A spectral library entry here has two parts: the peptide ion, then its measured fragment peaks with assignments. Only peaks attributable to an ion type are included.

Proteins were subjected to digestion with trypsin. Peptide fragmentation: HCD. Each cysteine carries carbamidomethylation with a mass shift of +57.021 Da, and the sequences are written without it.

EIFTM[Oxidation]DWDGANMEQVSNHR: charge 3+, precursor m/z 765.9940
159.092:7 imm. W
175.119:25 y1+
215.139:100 a2+
221.128:14 internal-FT-CO
243.133:26 b2+
249.090:7 internal-TM[Oxidation]
249.124:14 internal-FT
263.070:8 internal-M[Oxidation]D
312.179:15 y2+
364.119:14 internal-TM[Oxidation]D
372.192:13 b3-H2O+
426.218:7 y3+
473.240:7 b4-H2O+
491.258:63 b4+
511.186:7 internal-FTM[Oxidation]D
513.253:73 y4+
612.323:35 y5+
679.297:18 y12++
723.358:14 y6-NH3+
740.381:63 y6+
763.833:6 y13-NH3++
764.331:7 y13-NH3++ isotope
829.856:13 y14++
830.356:21 y14++ isotope
852.405:6 y7-NH3+
869.424:56 y7+
903.382:17 y15++
953.893:6 y16++
1000.466:25 y8+
1114.508:23 y9+
1242.562:31 y11+
1357.580:23 y12+
Reliability: 0.99

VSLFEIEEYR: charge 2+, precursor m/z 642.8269
158.092:3 y1-NH3+
159.113:11 a2+
169.097:7 b2-H2O+
173.129:11 internal-SL-CO
175.119:17 y1+
187.108:19 b2+
201.123:10 internal-SL
215.139:7 internal-EI-CO
233.165:15 internal-LF-CO
243.134:3 internal-EI
249.123:7 internal-FE-CO
261.159:9 internal-LF
277.119:15 internal-FE
282.181:32 b3-H2O+
300.192:8 b3+
321.156:6 y2-NH3+
338.182:29 y2+
348.190:2 internal-SLF
390.203:7 internal-LFE
467.225:17 y3+
477.233:5 internal-SLFE
596.267:35 y4+
709.351:54 y5+
800.421:4 b7-H2O+
820.381:14 y6-H2O+
838.394:75 y6+
968.433:2 y7-NH3+
985.463:100 y7+
1098.547:27 y8+
1167.576:2 y9-H2O+
1185.577:29 y9+
Reliability: 0.99

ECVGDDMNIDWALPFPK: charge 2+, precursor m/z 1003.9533
147.113:6 y1+
159.092:2 imm. W
217.133:4 internal-PF-CO
226.155:10 y2-H2O+
232.111:7 internal-CV-CO
244.166:87 y2+
245.129:6 internal-PF
260.106:3 internal-CV
262.085:8 a2+
272.070:40 b2-H2O+
272.122:7 internal-VGD
288.083:5 internal-GDD
290.080:50 b2+
371.138:22 b3-H2O+
373.151:6 internal-DWA
387.151:14 internal-VGDD
389.150:5 b3+
391.232:12 y3+
428.161:6 b4-H2O+
432.156:4 internal-CVGD
486.237:4 internal-IDWA
488.287:100 y4+
543.187:6 b5-H2O+
601.370:27 y5+
658.214:17 b6-H2O+
672.408:16 y6+
858.486:21 y7+
973.515:31 y8+
1016.378:7 b9-H2O+
1086.603:14 y9+
1200.643:20 y10+
1331.681:11 y11+
1389.518:2 b12-NH3+
1446.715:12 y12+
1618.760:27 y14+
1619.758:30 y14+ isotope
1717.816:9 y15+
1718.827:13 y15+ isotope
Reliability: 0.99

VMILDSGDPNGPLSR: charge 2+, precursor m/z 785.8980
175.119:11 y1+
203.121:25 a2+
229.117:3 internal-LD
231.116:54 b2+
342.203:3 internal-ILD
344.200:13 b3+
740.406:100 y7+
912.461:14 y9+
999.482:25 y10+
1114.512:49 y11+
1227.591:29 y12+
Reliability: 0.99